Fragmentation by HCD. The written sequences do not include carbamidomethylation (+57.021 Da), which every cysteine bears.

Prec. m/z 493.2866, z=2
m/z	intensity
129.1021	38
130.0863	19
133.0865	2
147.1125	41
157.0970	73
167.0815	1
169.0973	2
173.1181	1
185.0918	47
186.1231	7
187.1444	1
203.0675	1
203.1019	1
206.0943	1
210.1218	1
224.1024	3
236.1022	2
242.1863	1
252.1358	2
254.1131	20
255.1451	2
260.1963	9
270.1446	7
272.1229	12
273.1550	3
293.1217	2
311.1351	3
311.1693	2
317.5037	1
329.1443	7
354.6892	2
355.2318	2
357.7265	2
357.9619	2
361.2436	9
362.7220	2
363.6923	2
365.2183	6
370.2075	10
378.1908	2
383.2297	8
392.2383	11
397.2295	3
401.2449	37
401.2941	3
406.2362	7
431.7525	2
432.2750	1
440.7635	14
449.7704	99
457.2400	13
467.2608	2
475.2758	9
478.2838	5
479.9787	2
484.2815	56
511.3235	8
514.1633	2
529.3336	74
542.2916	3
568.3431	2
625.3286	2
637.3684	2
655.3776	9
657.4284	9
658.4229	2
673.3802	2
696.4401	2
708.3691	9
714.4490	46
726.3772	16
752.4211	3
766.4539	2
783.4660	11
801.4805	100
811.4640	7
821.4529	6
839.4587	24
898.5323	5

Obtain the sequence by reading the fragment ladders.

The 2+ precursor ion, m/z 493.2866, has neutral mass 984.559 Da.

The y series goes from the C-terminus, and its starting value is water plus a proton (19.018):
y1 147.1125: +128.0947 = K
y2 260.1963: +113.0838 = L/I
y3 361.2436: +101.0473 = T
y5 529.3336: +168.0900 = a gap (could be A + P, in either order)
y6 657.4284: +128.0948 = K
y7 714.4490: +57.0206 = G
y8 801.4805: +87.0315 = S
y9 898.5323: +97.0518 = P
Mass difference, last y ion to MH+: 87.03 = S

b series read N-terminus first; origin at a proton (1.007):
b2 185.0918: +184.0845 = a gap (could be P + S, in either order)
b3 272.1229: +87.0311 = S
b4 329.1443: +57.0214 = G
b5 457.2400: +128.0957 = K
b7 625.3286: +168.0886 = a gap (could be A + P, in either order)
b8 726.3772: +101.0486 = T
b9 839.4587: +113.0815 = L/I
From the end of the b ladder to the whole peptide (MH+, less water): 128.10 = K

Putting the steps together: SPSGK[168.0886]TLK. This is not a full sequence. L stands for leucine or isoleucine, which have the same mass.

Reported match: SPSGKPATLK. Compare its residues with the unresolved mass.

PA weighs 168.090, for the gap of 168.0886.
Its calculated mass is 984.560 Da, and the precursor gives 984.559.

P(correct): 99%
Explained peaks: y8+ 801.4805 | y9++ 449.7704 | y5+ 529.3336 | a2+ 157.0970 | parent-H2O++ 484.2815 | b2+ 185.0918 | y7+ 714.4490 | y1+ 147.1125 | y1-H2O+ 129.1021 | y8++ 401.2449 | b9+ 839.4587 | b3-H2O+ 254.1131 | y1-NH3+ 130.0863 | b8+ 726.3772 | y9-H2O++ 440.7635 | b5+ 457.2400 | b3+ 272.1229 | y8-H2O+ 783.4660 | y8-H2O++ 392.2383 | PSGK internal 370.2075 | b8-H2O+ 708.3691 | y3+ 361.2436 | y6+ 657.4284 | y2+ 260.1963 | y5-H2O+ 511.3235 | PATL internal 383.2297 | PAT internal 270.1446 | GK internal 186.1231 | b4+ 329.1443 | a9+ 811.4640 | b9-H2O+ 821.4529 | y9+ 898.5323 | b4-H2O+ 311.1351 | SGK internal 273.1550 | PSGKP internal 467.2608 | y7-H2O+ 696.4401 | b7+ 625.3286 | b8++ 363.6923 | y7++ 357.7265 | PA internal 169.0973 | b8-H2O++ 354.6892 | SGK-H2O internal 255.1451 | PAT-H2O internal 252.1358 | b2-H2O+ 167.0815 | y2-H2O+ 242.1863